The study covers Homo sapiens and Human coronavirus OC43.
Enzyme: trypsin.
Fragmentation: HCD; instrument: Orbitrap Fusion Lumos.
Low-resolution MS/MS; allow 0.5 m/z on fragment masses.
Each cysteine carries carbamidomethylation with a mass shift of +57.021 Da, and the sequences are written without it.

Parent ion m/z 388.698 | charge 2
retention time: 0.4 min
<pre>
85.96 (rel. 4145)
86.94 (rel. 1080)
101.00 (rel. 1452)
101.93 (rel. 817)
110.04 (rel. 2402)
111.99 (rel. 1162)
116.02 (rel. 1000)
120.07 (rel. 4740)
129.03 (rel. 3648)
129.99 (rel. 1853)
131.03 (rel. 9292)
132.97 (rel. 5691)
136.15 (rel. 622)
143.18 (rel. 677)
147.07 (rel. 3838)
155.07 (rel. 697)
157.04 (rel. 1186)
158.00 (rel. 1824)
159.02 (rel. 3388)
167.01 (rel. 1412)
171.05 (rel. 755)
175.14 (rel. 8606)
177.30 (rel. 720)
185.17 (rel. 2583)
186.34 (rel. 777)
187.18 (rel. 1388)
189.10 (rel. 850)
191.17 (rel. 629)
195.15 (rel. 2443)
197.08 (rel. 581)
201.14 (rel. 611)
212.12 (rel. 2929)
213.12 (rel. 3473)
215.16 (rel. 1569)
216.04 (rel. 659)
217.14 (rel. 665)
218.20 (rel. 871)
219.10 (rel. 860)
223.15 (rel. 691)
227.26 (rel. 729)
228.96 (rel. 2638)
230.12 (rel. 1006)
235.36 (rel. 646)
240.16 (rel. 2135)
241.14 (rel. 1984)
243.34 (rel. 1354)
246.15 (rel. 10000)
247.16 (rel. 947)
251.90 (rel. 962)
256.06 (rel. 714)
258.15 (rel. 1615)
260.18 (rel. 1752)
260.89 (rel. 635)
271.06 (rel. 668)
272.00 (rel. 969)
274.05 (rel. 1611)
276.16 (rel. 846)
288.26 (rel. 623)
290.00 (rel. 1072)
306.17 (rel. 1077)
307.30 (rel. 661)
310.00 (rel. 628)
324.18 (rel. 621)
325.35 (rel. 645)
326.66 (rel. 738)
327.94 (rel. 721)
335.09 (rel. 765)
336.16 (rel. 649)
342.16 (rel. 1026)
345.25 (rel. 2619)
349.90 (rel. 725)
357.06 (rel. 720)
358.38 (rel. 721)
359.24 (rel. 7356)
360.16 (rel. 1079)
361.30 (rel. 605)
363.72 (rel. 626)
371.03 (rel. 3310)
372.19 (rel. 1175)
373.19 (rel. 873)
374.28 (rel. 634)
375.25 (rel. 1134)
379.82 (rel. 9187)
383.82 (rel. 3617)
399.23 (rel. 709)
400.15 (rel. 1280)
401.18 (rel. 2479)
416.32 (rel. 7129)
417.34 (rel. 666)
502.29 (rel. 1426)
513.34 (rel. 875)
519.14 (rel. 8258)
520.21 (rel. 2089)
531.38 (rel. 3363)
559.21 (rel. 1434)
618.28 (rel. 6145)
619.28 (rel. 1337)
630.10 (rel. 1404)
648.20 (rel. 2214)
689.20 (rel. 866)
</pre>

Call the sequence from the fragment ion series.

Taking the precursor at m/z 388.698 with its charge of 2+, we get a neutral mass of 775.381 Da.

Stepping through the y ions from the C-terminus, beginning from water plus a proton (19.018):
y1 175.14: +156.12 = R
y2 288.26: +113.12 = L/I
y3 345.25: +56.99 = G
y4 416.32: +71.07 = A
y5 531.38: +115.06 = D
y6 618.28: +86.90 = S
The last y ion falls 158.11 short of MH+, which corresponds to a gap consistent with A + S, or G + T

With a proton (1.007) as the starting point, the b ladder from the N-terminus reads:
b2 159.02: +158.01 = a gap consistent with A + S, or G + T
b3 246.15: +87.13 = S

Result: [gap 158.01]SDAGLR, incomplete where a mass is shown. Leu and Ile weigh the same, so both are written L.

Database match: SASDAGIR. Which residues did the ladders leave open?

Gap 158.01 -> SA (158.069)
Its calculated mass is 775.382 Da, and the precursor gives 775.381.

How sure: 99%
Peak identities: 131.03 is a2, 159.02 is b2, 175.14 is y1, 218.20 is a3, 246.15 is b3, 288.26 is y2, 345.25 is y3, 379.82 is p-18^2, 399.23 is y4-17, 416.32 is y4, 417.34 is y4 isotope, 513.34 is y5-18, 531.38 is y5, 618.28 is y6, 619.28 is y6 isotope